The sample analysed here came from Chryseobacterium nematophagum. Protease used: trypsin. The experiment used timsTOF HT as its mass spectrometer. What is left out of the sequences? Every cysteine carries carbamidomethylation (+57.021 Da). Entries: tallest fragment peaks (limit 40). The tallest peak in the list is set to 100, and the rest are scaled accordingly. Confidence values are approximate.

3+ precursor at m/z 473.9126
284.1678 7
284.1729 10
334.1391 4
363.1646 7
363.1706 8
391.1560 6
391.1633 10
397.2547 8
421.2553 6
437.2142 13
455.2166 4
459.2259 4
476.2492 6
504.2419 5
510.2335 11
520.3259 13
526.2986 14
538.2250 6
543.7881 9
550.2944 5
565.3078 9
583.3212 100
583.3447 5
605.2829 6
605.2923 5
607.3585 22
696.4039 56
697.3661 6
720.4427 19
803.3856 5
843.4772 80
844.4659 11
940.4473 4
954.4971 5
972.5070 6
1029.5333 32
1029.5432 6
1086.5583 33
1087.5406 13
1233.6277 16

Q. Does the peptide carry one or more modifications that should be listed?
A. None to report.

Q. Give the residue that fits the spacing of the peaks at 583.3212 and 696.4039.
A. A difference of 113.0827 is observed; it matches leucine or isoleucine (L/I), residue mass 113.0841.

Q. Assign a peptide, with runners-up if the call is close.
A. SVFGGEFLGEIHK
Posterior probability: 0.99

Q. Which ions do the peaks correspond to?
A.
m/z 284.1729: y2
m/z 334.1391: int. GEF
m/z 391.1633: int. FGGE
m/z 397.2547: y3
m/z 437.2142: int. GEIH
m/z 526.2986: y4
m/z 543.7881: y10(2+)
m/z 565.3078: y5-H2O
m/z 583.3212: y5
m/z 696.4039: y6
m/z 843.4772: y7
m/z 954.4971: y8-H2O
m/z 972.5070: y8
m/z 1029.5333: y9
m/z 1086.5583: y10
m/z 1233.6277: y11

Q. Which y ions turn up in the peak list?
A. y2, y3, y4, y5, y6, y7, y8, y9, y10 and y11.

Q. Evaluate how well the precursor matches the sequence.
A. By calculation the m/z is 473.9137, which means an error of -2.4 ppm.